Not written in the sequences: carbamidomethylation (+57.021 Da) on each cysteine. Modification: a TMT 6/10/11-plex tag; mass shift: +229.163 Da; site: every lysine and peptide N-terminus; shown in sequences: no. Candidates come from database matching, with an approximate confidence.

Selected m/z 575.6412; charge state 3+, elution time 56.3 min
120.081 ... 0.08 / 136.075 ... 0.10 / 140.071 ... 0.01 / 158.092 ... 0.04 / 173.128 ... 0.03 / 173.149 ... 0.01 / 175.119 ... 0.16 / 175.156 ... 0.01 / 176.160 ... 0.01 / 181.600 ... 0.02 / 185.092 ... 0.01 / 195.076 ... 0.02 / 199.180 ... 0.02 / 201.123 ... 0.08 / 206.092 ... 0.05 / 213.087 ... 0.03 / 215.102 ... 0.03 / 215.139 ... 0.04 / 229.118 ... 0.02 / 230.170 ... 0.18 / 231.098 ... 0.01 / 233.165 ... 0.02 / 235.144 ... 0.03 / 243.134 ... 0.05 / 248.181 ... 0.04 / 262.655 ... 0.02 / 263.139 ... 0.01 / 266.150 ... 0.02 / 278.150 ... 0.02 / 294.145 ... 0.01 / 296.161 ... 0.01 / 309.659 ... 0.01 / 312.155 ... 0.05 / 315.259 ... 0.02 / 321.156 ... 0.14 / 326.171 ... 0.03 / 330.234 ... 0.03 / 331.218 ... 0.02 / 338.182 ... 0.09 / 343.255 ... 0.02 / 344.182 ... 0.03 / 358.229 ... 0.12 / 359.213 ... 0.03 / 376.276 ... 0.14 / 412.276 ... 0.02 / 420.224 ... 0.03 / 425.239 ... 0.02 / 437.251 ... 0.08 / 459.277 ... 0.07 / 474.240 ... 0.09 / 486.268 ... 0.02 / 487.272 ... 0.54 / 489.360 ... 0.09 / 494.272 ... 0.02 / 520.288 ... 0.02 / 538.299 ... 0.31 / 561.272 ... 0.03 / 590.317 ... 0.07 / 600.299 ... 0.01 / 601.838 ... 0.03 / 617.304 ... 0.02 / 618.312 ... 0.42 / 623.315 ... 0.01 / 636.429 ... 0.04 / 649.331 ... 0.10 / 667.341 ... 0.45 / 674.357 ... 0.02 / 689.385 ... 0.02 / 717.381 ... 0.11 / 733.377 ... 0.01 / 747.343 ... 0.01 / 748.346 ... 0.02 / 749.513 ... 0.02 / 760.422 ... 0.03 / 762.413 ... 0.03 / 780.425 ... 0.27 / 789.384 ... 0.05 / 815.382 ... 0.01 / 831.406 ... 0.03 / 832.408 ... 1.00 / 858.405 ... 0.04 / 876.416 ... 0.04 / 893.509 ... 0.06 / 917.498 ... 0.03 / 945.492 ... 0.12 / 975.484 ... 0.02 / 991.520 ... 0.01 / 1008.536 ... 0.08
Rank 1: QEMVDIIETVYR (confidence 99%)
Mods: only the fixed ones
Formula: C73[13C]4H126N17[15N]O24S
Monoisotopic mass: 1723.9018 Da
Error: +0.0 ppm
Intensity explained: 79%
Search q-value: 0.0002
Protein match: N-terminal amino-acid N(alpha)-acetyltransferase NatA (Txnl4a, A0ABK0LCJ6)
Residues: 188-199
Measured neutral mass: 1723.902 Da
Residues the ladder does not order: none
Explained peaks: 175.12 y1; 338.18 y2; 437.25 y3; 538.30 y4; 667.34 y5; 780.43 y6; 893.51 y7; 1008.54 y8; 358.23 b1; 487.27 b2; 618.31 b3; 717.38 b4; 832.41 b5; 945.49 b6; 158.09 y1-NH3; 321.16 y2-NH3; 420.22 y3-NH3; 520.29 y4-H2O; 649.33 y5-H2O; 762.41 y6-H2O; 600.30 b3-H2O; 815.38 b5-NH3; 330.23 a1; 459.28 a2; 590.32 a3; 689.39 a4; 917.50 a6; 173.13 internal TV-CO; 201.12 internal TV; 213.09 internal ET-H2O; 215.10 internal VD; 215.14 internal IE-CO; 229.12 internal DI; 231.10 internal ET; 235.14 internal VY-CO; 243.13 internal IE; 263.14 internal VY; 326.17 internal IET-H2O; 344.18 internal IET; 136.08 imm(Y); 230.17 whole tag

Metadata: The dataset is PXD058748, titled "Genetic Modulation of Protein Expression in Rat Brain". Material from Rattus norvegicus was analysed. Conditions of this sample: material: whole brain. Digestion of the proteins employed trypsin. These are HCD spectra acquired on Orbitrap Fusion.